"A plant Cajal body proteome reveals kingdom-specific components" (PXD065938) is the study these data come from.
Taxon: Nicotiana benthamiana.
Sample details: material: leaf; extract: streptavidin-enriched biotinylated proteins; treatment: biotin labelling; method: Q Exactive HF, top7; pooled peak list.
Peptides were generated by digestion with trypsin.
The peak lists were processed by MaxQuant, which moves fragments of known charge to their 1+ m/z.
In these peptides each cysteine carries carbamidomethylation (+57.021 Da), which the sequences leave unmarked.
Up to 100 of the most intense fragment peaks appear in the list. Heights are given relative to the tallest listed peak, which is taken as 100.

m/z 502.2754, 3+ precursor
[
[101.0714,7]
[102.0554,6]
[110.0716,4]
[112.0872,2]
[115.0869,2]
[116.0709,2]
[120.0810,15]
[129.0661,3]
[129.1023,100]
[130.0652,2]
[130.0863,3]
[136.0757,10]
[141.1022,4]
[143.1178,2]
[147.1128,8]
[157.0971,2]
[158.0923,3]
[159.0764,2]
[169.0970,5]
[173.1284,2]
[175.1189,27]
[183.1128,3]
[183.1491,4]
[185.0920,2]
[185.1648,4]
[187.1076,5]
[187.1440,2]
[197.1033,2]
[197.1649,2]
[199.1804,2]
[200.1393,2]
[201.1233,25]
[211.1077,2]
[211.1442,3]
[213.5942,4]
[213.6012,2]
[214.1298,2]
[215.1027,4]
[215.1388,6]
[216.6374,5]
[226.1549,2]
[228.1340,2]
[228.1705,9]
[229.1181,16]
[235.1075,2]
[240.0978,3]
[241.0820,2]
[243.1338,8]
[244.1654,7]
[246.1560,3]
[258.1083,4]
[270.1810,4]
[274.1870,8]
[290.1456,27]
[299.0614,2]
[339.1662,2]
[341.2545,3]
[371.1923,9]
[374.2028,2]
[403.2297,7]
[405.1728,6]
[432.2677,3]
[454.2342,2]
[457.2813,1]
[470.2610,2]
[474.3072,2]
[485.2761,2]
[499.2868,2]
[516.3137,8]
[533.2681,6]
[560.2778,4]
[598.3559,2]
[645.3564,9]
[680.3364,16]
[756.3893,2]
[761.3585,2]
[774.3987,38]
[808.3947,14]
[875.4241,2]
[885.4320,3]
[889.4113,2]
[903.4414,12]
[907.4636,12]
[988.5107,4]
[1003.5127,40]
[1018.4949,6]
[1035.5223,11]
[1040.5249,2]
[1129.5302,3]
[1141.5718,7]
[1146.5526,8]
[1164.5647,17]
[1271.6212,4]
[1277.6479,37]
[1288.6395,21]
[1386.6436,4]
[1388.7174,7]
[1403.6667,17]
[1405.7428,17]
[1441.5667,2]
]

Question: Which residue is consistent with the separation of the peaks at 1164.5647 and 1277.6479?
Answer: Observed difference: 113.0832. Matching residue: leucine or isoleucine (L/I). Residue mass: 113.0841.

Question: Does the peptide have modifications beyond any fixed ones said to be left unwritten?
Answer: None.

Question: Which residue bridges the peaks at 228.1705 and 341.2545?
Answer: The residue mass of leucine or isoleucine (L/I) is 113.0841, which matches the gap of 113.0840.

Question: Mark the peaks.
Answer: {"y1 +R": 175.1189, "y2 +D": 290.1456, "y3 +D": 405.1728, "y4 +K": 533.2681, "y5 +F": 680.3364, "y6 +Q": 808.3947, "y7 +V": 907.4636, "y7^2": 454.2342, "y8 +Q": 1035.5223, "y9 +E": 1164.5647, "y10 +I": 1277.6479, "y11 +K": 1405.7428, "b2 +VK": 228.1705, "b3 +I": 341.2545, "b5 +EQ": 598.3559, "y1-17": 158.0923, "y8-17": 1018.4949, "y9-18": 1146.5526, "y11-17": 1388.7174, "b2-17": 211.1442, "internal-IEQ": 371.1923, "internal-IEQV": 470.2610, "internal-KIEQ": 499.2868, "Imm-Q": 101.0714, "Imm-E": 102.0554, "Imm-R-17": 112.0872, "Imm-F": 120.0810}

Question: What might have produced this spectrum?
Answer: VKIEQVQFKDDR
Est. probability: 99%
Other contenders: -

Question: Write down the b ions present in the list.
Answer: b2, b3 and b5.

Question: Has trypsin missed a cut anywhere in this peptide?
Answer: The peptide has 2, after K2 and K9.

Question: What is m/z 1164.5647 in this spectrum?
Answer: m/z 1164.5647 is due to y9, that is, the last 9 residues (EQVQFKDDR), charge 1+.

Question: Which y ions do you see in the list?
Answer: y1, y2, y3, y4, y5, y6, y7, y8, y9, y10 and y11.